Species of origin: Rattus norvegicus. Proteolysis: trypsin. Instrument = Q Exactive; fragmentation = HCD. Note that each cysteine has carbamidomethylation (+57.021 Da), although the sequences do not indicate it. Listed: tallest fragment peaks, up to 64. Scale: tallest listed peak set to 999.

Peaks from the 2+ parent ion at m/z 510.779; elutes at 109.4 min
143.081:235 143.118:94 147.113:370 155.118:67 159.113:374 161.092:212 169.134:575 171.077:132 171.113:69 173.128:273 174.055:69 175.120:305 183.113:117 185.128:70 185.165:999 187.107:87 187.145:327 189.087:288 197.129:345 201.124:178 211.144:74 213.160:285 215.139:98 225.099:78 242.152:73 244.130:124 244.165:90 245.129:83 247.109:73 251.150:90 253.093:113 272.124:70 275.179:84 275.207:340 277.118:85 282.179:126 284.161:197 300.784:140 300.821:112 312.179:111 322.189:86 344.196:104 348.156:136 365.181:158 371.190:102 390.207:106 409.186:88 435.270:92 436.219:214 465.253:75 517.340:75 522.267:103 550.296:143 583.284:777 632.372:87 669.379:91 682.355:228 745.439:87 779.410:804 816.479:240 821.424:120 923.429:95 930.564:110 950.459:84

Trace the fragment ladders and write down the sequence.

The precursor ion at m/z 510.779 carries charge 2+, so its neutral mass is 1019.543 Da.

y ladder (C-terminus first), start = water + proton (19.018):
y1 147.113: +128.095 = K
y(n) 365.181: +218.068 = maybe A + M(+15.99), or M + S; order not shown
y(n) 436.219: +71.038 = A
y(n) 583.284: +147.065 = F
y(n) 682.355: +99.071 = V
y(n) 779.410: +97.055 = P
From the last y ion to the intact peptide (MH+): 241.14 = maybe L/I + Q; order not shown

Putting the steps together: (241.14 Da)PVFA(218.068 Da)K. This is not a full sequence.

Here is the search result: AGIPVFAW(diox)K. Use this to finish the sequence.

AGI weighs 241.143, for the gap of 241.14.
W(diox) weighs 218.069, for the gap of 218.068.
Calculated mass 1019.544 Da; observed 1019.543 Da.

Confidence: fairly high, 90%
Fragment ions:
147.113,y1
242.152,b3
344.196,int PVF
348.156,y2-NH3
365.181,y2
390.207,y6²⁺
436.219,y3
583.284,y4
682.355,y5
779.410,y6